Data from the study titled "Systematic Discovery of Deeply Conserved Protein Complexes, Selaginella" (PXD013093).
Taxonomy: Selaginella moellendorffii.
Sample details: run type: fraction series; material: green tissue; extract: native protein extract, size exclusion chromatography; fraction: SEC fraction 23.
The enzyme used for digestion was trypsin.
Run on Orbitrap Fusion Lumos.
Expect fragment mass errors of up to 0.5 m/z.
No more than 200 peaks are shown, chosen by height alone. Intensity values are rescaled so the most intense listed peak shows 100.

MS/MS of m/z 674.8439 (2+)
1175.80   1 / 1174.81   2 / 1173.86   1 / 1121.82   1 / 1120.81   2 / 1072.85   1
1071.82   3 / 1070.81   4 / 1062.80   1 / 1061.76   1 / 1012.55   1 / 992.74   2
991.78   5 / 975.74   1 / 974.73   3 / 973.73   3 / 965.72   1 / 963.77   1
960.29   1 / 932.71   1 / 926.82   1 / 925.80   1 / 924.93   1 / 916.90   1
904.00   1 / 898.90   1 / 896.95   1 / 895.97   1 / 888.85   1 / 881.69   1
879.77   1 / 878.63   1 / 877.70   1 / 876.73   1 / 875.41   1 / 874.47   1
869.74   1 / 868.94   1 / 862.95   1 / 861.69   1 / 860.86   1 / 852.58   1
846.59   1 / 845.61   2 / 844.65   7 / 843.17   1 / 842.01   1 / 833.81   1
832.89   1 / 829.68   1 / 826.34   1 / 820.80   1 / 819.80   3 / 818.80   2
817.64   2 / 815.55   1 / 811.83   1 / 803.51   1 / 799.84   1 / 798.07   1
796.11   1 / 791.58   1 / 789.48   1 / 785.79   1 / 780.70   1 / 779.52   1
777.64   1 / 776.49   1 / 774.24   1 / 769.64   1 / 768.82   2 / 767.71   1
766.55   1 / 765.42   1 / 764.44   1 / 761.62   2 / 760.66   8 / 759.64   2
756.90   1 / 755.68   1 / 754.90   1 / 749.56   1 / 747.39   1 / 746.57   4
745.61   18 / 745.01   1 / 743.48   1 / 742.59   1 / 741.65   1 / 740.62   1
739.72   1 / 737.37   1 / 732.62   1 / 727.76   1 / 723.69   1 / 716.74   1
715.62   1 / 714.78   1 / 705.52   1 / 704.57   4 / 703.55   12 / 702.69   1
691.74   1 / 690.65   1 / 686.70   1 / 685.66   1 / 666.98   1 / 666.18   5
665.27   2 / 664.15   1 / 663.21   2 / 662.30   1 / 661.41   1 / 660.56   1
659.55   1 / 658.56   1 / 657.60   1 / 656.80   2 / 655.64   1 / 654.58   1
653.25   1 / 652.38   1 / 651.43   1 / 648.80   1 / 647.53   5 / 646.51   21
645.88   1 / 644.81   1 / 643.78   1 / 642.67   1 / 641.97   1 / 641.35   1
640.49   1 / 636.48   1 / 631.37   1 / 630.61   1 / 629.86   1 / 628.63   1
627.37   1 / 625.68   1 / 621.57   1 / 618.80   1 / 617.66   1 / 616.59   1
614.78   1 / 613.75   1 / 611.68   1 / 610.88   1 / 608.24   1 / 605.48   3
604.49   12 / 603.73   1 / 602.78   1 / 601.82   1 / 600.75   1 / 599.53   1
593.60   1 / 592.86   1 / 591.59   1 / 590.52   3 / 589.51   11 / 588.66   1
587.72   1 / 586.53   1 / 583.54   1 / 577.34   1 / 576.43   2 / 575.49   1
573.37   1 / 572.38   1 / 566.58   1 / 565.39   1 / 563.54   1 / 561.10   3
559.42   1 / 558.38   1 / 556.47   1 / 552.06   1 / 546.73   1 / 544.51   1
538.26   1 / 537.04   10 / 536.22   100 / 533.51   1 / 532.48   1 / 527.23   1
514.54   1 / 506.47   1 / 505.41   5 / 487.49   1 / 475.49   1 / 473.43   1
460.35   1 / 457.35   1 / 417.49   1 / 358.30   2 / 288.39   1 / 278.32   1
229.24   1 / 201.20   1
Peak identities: 505.41: b4, 506.47: b4 13C, 561.10: y10^2, 589.51: y5, 590.52: y5 13C, 604.49: b5, 605.48: b5 13C, 646.51: y6, 647.53: y6 13C, 666.18: precursor-H2O^2, 703.55: b6, 704.57: b6 13C, 745.61: y7, 746.57: y7 13C, 760.66: b7, 761.62: b7 13C, 844.65: y8, 845.61: y8 13C, 973.73: y9-H2O, 991.78: y9, 992.74: y9 13C
Best hit: DIEFVVGGDELR - 99%
Formula: C59H93N15O21; Theoretical neutral mass: 1347.6670 Da; Precursor mass error: +4.6 ppm; Bond coverage: 6 of 11; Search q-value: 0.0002; Order not fixed by the main ion series: D1-I2, G8-R12